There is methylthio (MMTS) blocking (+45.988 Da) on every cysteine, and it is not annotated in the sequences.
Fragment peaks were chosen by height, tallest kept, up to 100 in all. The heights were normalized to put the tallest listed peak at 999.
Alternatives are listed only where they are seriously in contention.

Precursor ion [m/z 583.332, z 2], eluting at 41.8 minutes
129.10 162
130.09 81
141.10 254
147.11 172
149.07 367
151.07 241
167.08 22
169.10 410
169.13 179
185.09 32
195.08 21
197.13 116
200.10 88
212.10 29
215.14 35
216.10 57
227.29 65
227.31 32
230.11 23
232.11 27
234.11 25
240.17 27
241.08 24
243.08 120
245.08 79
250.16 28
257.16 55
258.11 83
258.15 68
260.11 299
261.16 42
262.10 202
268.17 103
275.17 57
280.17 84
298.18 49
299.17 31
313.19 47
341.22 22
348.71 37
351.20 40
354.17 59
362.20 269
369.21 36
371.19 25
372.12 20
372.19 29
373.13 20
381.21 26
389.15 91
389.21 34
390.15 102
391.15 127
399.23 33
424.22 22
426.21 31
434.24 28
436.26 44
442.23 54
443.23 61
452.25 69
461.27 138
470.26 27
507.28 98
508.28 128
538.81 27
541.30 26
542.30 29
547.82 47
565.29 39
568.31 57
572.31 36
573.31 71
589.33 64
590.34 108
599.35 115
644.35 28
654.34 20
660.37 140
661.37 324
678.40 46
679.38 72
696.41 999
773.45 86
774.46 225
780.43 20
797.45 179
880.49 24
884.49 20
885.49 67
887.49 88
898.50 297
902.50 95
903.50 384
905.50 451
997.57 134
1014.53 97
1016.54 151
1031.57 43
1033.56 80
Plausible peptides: {"APVTTPPLQNK": "near certain"}
Monoisotopic mass: 1164.6503 Da | Share of listed intensity explained: 40% | Bond coverage: 9 of 10 | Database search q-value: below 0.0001 | Organism: Arabidopsis thaliana
What each peak is: {"147.11": "y1", "261.16": "y2", "389.21": "y3", "599.35": "y5", "696.41": "y6", "348.71": "y6++", "797.45": "y7", "399.23": "y7++", "898.50": "y8", "997.57": "y9", "547.82": "y10++", "169.10": "b2", "268.17": "b3", "369.21": "b4", "470.26": "b5", "905.50": "b9", "129.10": "y1-H2O", "130.09": "y1-NH3", "679.38": "y6-NH3", "780.43": "y7-NH3", "880.49": "y8-H2O", "538.81": "y10-H2O++", "250.16": "b3-H2O", "351.20": "b4-H2O", "452.25": "b5-H2O", "141.10": "a2", "240.17": "a3", "341.22": "a4", "280.17": "int(PVT-H2O)", "298.18": "int(PVT)", "436.26": "int(PPLQ)"}

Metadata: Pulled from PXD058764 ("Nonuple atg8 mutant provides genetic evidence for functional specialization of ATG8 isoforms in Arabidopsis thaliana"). Biological source: Arabidopsis thaliana. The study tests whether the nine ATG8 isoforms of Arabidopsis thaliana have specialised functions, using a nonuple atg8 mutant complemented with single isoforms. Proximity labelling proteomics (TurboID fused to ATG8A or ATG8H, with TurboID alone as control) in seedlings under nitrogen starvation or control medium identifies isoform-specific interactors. Conditions of this sample: strain: Col-0; material: seedlings, 7-day-old; extract: streptavidin pull-down of biotinylated proteins, on-bead trypsin digest. Digestion protease: trypsin. The fragmentation method was HCD, and the measurements were made on Orbitrap Exploris 480.